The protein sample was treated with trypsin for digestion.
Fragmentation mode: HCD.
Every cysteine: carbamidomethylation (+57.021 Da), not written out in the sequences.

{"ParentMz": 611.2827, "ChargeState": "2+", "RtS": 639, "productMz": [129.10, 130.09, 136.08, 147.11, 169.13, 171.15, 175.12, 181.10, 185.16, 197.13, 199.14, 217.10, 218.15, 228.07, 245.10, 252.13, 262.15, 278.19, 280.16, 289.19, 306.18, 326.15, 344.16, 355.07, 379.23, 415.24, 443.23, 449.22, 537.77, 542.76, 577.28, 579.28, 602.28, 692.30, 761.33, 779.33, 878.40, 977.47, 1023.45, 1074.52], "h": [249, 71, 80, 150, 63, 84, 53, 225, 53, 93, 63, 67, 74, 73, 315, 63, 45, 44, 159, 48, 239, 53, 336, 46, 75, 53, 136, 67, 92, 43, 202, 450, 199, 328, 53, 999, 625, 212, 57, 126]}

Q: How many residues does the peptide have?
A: Peptide length = 12 residues.

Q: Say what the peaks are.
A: 147.11 [y1 +K] | 218.15 [y2 +A] | 289.19 [y3 +A] | 449.22 [y4 +C] | 577.28 [y6 +GA] | 692.30 [y7 +N[Deamidated]] | 779.33 [y8 +S] | 878.40 [y9 +V] | 977.47 [y10 +V] | 1074.52 [y11 +P] | 537.77 [y11++] | 245.10 [b2 +M[Oxidation]P] | 344.16 [b3 +V] | 443.23 [b4 +V] | 129.10 [y1-H2O] | 130.09 [y1-NH3] | 761.33 [y8-H2O] | 181.10 [b2-CH4SO] | 280.16 [b3-CH4SO] | 326.15 [b3-H2O] | 379.23 [b4-CH4SO] | 217.10 [a2] | 415.24 [a4] | 579.28 [parent-CH4SO++] | 602.28 [parent-H2O++] | 169.13 [PV-CO internal] | 171.15 [VV-CO internal] | 197.13 [PV internal] | 199.14 [VV internal]

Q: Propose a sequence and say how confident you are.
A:
1) M[Oxidation]PVVSN[Deamidated]GACAAK	99%

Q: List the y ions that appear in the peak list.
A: y1, y2, y3, y4, y6, y7, y8, y9, y10 and y11.

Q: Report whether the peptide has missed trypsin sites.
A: Zero.